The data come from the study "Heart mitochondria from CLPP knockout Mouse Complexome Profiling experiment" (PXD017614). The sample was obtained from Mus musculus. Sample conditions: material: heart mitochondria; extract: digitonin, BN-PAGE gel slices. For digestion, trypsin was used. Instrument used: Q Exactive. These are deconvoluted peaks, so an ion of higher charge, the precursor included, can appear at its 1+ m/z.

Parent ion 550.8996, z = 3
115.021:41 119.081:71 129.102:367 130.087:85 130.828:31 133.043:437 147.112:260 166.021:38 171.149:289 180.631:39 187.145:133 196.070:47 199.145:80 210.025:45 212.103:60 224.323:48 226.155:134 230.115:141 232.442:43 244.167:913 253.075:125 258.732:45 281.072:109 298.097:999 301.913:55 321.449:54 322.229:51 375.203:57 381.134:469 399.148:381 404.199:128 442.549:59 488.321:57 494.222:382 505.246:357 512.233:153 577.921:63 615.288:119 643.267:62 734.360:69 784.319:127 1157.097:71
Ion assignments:
y1 +K 147.112
y2 +P 244.167
y3 +C[+57.0215] 404.199
y4 +T 505.246
y6 +TQ 734.360
b2 +C[+57.0215]H 298.097
b3 +T 399.148
b4 +I 512.233
b5 +M 643.267
y1-H2O 129.102
y1-NH3 130.087
y2-H2O 226.155
y5-H2O 615.288
b3-H2O 381.134
b4-H2O 494.222
a1 133.043
internal TQ-H2O 212.103
internal TQ 230.115
Candidate peptides: {"C[+57.0215]HTIMNC[+57.0215]TQTC[+57.0215]PK": 0.99}
Modifications: carbamidomethylation on C1, carbamidomethylation on C7 and carbamidomethylation on C11
Elemental formula: C64H107N21O22S4
Intensity explained: 76%
Bond coverage: 9 of 12
From protein: Succinate dehydrogenase [ubiquinone] iron-sulfur subunit, mitochondrial (Sdhb, Q9CQA3)
Position in protein: 245-257
Observed mass: 1649.677 Da
Residues whose order the peaks leave open: C1-H2, N6-C7, T8-Q9